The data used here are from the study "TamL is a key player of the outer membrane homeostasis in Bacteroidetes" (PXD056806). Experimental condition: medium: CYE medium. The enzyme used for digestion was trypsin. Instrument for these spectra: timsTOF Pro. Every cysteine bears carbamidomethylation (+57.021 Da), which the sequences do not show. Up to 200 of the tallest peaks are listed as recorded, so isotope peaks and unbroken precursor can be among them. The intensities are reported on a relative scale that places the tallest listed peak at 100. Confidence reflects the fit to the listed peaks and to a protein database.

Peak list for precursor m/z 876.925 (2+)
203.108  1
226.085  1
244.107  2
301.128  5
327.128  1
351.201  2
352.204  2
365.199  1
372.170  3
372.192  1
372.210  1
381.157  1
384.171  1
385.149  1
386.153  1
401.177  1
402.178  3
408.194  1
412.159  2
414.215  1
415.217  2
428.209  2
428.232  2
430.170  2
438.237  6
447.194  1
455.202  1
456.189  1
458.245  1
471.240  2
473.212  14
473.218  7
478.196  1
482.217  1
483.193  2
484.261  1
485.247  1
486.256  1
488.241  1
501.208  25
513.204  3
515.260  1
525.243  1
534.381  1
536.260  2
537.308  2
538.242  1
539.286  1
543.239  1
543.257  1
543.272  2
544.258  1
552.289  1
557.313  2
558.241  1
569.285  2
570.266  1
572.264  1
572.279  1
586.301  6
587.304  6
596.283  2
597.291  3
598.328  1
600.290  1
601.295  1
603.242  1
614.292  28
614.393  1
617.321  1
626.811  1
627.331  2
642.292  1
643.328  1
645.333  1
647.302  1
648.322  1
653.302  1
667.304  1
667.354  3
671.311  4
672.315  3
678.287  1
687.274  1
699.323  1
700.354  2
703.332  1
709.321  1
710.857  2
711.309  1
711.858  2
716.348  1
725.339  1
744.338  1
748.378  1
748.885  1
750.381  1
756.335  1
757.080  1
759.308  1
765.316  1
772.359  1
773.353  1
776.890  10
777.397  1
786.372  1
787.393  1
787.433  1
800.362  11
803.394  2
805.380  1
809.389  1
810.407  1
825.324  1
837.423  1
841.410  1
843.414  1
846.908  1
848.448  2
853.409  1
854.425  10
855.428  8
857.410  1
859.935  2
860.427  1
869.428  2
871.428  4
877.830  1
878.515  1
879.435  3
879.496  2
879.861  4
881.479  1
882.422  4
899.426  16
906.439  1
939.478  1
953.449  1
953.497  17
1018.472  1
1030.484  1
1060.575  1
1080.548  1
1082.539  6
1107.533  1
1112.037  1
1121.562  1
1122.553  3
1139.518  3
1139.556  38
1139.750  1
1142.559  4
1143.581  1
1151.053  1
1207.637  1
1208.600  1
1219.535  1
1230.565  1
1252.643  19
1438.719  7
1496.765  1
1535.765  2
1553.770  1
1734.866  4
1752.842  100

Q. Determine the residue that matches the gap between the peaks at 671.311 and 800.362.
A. Taking the difference yields 129.051, in agreement with glutamate (E), residue mass 129.043.

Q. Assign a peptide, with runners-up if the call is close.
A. AEGGWLGEVSTEVSGFK
Certainty: 99%

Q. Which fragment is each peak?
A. [(244.107, "int. GW"), (301.128, "int. GGW"), (351.201, "y3"), (414.215, "int. GGWL"), (430.170, "int. EGGW"), (438.237, "y4"), (473.212, "a5"), (483.193, "b5-H2O"), (501.208, "b5"), (537.308, "y5"), (586.301, "a6"), (596.283, "b6-H2O"), (614.292, "b6"), (653.302, "b7-H2O"), (671.311, "b7"), (672.315, "b7 M+1"), (710.857, "y13-H2O²⁺"), (748.378, "y14²⁺"), (748.885, "y14²⁺ M+1"), (772.359, "a8"), (776.890, "y15²⁺"), (777.397, "y15²⁺ M+1"), (800.362, "b8"), (841.410, "y16²⁺"), (854.425, "y8"), (855.428, "y8 M+1"), (871.428, "a9"), (899.426, "b9"), (953.497, "y9"), (1082.539, "y10"), (1121.562, "y11-H2O"), (1139.556, "y11"), (1252.643, "y12"), (1438.719, "y13"), (1752.842, "parent")]

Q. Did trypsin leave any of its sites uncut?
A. No, none.

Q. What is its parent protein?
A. Type IV secretion system putative lipoprotein virB7 (SAMN05444388_10113, A0A1M5FMN5), residues 498 to 514; number of other genes with the same peptide: 1.

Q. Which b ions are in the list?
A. b5, b6, b7, b8 and b9.